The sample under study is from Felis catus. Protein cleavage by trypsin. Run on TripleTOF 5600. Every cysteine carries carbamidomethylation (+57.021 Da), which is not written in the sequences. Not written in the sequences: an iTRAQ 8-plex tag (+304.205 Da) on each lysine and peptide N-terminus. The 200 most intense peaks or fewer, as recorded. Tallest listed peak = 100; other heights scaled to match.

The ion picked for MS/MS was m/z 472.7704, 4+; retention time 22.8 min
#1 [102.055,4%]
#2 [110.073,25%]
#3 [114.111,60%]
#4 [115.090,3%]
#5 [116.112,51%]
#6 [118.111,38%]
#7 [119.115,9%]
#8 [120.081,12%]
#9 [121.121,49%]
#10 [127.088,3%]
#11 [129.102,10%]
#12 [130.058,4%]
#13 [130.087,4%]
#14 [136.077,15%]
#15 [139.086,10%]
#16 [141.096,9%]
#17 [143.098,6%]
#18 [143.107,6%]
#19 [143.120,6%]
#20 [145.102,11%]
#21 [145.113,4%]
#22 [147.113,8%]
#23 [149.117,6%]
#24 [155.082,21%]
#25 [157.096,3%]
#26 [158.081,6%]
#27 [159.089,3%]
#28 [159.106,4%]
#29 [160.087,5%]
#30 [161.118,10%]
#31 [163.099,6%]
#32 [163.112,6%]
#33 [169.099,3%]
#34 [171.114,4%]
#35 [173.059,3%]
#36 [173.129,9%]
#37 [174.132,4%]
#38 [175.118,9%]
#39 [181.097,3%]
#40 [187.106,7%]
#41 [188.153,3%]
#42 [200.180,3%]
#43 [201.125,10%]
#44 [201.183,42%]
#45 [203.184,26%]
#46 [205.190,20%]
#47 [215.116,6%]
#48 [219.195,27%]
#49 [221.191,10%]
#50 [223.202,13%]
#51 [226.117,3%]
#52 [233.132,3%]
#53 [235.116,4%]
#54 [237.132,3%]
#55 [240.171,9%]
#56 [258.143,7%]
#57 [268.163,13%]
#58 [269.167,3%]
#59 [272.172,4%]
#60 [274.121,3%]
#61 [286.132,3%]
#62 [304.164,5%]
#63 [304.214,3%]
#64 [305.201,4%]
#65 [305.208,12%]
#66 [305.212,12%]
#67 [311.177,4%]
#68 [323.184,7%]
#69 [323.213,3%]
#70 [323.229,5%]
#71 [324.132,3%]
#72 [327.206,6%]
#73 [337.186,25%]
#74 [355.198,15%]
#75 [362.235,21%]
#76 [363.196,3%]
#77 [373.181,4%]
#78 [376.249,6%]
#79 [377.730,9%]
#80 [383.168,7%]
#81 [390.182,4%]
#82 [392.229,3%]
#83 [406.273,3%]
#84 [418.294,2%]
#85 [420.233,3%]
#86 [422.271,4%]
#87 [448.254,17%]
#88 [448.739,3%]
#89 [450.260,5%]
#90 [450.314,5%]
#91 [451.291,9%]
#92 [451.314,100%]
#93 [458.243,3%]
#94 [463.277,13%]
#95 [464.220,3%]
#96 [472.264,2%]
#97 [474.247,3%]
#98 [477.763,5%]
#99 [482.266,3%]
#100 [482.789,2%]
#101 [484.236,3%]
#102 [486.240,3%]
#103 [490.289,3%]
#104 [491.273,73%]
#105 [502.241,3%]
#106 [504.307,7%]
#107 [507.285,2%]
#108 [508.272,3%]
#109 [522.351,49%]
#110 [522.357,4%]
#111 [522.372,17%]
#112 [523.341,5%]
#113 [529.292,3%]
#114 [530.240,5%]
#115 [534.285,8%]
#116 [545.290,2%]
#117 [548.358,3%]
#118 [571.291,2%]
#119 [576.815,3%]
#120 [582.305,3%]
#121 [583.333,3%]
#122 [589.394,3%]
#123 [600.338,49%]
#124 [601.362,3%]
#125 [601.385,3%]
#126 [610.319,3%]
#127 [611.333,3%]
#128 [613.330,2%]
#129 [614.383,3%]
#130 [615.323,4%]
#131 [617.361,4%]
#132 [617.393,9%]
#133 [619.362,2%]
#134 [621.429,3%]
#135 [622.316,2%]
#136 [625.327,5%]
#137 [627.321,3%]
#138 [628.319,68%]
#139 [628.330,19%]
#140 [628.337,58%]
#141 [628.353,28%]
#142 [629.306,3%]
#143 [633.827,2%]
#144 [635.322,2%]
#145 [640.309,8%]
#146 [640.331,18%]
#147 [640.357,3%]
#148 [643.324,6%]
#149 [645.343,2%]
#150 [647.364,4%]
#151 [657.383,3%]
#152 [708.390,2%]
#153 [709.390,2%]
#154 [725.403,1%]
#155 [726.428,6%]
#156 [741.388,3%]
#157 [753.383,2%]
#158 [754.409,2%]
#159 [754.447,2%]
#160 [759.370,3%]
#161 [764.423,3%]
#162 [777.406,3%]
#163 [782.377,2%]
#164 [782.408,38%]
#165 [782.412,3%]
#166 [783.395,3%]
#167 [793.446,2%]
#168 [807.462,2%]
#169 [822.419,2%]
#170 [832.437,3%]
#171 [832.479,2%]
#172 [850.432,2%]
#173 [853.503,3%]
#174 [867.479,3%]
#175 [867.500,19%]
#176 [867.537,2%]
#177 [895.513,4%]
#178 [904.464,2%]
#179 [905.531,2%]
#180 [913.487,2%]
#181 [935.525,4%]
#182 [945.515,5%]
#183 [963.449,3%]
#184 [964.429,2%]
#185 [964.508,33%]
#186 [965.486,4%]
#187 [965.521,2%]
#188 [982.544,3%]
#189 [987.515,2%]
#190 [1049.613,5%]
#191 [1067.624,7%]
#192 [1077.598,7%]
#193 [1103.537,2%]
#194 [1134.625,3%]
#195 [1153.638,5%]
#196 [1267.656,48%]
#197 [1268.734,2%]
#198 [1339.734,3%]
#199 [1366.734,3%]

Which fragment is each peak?
451.314 is y1 +K, 522.357 is y2 +A, 621.429 is y3 +V, 362.235 is b1 +G, 491.273 is b2 +E, 628.337 is b3 +H, 363.196 is b4²⁺ +P, 782.408 is b5 +G, 448.254 is b6²⁺ +L, 576.815 is b9²⁺ +SIG, 1267.656 is b10 +D, 1366.734 is b11 +V, 610.319 is b3-H2O, 964.508 is b7-H2O, 1077.598 is b8-H2O, 1134.625 is b9-H2O, 625.327 is b10-H2O²⁺, 463.277 is a2, 600.338 is a3, 754.409 is a5, 258.143 is int(GLS), 268.163 is int(PGL), 355.198 is int(PGLS), 102.055 is imm(E), 110.073 is imm(H), 305.212 is tag ion, 114.111 is tag reporter, 116.112 is tag reporter, 118.111 is tag reporter, 119.115 is tag reporter, 121.121 is tag reporter, 269.167 is int(PGL) isotope

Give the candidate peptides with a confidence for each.
- GEHPGLSIGDVAK (confident, 99%)

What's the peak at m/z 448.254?
m/z 448.254 corresponds to b6²⁺, i.e. the first 6 residues (GEHPGL), charge 2+.

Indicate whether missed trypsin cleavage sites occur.
Zero.